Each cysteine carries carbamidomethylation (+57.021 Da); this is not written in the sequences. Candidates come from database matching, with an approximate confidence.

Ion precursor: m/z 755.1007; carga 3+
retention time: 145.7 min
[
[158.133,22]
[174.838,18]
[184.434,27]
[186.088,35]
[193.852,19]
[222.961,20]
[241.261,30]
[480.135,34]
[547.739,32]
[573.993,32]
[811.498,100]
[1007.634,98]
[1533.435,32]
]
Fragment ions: 811.50 -> y8, 1007.63 -> y10 +PV, 186.09 -> b2 +GQ
Putative peptide: GQVSEMAVLLIDPVPQIAALAK 0.60
Measured neutral mass: 2262.280 Da

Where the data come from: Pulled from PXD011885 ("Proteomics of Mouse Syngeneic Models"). The sample comes from Mus musculus. Proteins were subjected to digestion with trypsin. Precursors were fragmented using HCD; instrument: Q Exactive.